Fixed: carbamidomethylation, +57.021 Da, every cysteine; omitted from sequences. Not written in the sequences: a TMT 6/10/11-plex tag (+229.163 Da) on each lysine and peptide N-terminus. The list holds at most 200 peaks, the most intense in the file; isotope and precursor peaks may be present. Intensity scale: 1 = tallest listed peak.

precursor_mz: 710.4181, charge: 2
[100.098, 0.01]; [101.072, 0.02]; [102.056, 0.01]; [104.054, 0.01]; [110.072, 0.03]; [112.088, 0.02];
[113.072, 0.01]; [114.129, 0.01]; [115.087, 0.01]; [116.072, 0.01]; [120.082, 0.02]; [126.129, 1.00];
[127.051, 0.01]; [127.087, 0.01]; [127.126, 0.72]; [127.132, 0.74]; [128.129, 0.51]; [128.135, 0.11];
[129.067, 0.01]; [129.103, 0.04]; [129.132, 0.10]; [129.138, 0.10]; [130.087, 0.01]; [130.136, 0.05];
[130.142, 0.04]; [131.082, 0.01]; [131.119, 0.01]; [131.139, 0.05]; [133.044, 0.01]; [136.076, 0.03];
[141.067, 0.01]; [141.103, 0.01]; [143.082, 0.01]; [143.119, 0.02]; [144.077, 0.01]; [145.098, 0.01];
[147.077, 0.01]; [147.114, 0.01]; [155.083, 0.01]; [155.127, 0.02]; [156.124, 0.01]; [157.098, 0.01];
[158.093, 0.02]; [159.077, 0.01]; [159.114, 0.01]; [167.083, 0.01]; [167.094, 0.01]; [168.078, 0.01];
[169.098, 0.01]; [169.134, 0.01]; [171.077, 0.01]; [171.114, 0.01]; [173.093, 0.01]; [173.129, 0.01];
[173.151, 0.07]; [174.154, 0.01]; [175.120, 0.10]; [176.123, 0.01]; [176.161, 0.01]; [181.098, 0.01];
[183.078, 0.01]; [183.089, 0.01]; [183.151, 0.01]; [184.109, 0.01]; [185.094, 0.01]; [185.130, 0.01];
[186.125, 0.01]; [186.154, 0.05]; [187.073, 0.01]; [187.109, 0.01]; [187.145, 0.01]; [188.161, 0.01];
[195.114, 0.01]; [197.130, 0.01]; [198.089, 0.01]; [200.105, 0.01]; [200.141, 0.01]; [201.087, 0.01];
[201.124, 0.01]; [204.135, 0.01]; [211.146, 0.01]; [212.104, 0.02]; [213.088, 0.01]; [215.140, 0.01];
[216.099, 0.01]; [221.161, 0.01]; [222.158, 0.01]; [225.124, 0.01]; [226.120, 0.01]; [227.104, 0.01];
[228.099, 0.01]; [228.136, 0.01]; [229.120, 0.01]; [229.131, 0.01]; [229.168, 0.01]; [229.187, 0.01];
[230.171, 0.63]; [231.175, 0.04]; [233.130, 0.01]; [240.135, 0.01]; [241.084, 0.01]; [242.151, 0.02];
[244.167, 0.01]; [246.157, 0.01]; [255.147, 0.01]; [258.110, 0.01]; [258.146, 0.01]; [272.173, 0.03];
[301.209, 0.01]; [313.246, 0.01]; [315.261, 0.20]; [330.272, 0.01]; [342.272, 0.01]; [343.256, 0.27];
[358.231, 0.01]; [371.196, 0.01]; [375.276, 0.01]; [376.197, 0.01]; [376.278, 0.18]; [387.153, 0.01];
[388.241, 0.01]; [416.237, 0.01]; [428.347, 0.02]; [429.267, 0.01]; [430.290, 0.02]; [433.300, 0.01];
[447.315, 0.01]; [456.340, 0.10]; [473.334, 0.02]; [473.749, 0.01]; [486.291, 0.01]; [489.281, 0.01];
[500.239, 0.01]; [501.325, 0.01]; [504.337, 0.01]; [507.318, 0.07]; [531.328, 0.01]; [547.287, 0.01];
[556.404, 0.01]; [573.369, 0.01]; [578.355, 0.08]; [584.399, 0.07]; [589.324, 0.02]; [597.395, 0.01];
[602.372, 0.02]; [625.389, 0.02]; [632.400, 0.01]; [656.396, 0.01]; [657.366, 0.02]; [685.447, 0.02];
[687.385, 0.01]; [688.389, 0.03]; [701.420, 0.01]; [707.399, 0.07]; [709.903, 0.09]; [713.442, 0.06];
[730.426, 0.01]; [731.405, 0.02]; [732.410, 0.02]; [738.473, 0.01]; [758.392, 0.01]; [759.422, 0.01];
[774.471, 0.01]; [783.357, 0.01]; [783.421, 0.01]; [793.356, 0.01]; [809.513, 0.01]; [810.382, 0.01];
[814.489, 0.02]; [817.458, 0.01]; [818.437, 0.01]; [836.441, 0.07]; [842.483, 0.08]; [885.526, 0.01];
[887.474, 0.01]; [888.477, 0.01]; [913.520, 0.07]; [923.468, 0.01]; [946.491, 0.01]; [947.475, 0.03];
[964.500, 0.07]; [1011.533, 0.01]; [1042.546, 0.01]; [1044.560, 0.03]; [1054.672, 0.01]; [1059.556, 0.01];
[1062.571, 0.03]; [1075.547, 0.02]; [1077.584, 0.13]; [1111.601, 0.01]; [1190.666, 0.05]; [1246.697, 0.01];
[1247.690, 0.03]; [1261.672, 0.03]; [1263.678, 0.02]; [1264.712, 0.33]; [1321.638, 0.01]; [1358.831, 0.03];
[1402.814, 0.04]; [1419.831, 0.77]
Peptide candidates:
1. IIQEEAMK: 99%
PTMs: only the fixed ones; Molecular formula: C57[13C]8H112N12[15N]2O18S; Calculated monoisotopic mass: 1418.8209 Da; Error: +0.5 ppm; Bond coverage: 7 of 7; Taxon: Cupriavidus necator; Residues whose order the peaks leave open: none
Peak annotations: [(376.278, "y1"), (507.318, "y2"), (578.355, "y3"), (707.399, "y4"), (836.441, "y5"), (964.500, "y6"), (1077.584, "y7"), (343.256, "b1"), (456.340, "b2"), (584.399, "b3"), (713.442, "b4"), (842.483, "b5"), (913.520, "b6"), (1044.560, "b7"), (818.437, "y5-18"), (946.491, "y6-18"), (947.475, "y6-17"), (473.749, "y6-18^2"), (315.261, "a1"), (428.347, "a2"), (556.404, "a3"), (685.447, "a4"), (814.489, "a5"), (885.526, "a6"), (701.420, "precursor-18^2"), (1419.831, "precursor"), (371.196, "int. IQE"), (387.153, "int. QEE"), (500.239, "int. IQEE"), (101.072, "imm. Q"), (102.056, "imm. E"), (104.054, "imm. M"), (230.171, "whole tag"), (126.129, "reporter"), (127.126, "reporter"), (127.132, "reporter"), (128.129, "reporter"), (128.135, "reporter"), (129.132, "reporter"), (129.138, "reporter"), (130.136, "reporter"), (130.142, "reporter"), (131.139, "reporter"), (231.175, "whole tag 13C")]

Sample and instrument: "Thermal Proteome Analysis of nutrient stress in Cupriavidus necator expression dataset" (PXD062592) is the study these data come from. Sample origin: Cupriavidus necator H16. Recorded for this sample: strain: H16; material: cells. The protease used was trypsin. Acquired on Q Exactive. The peak lists were processed by MaxQuant, which moves fragments of known charge to their 1+ m/z.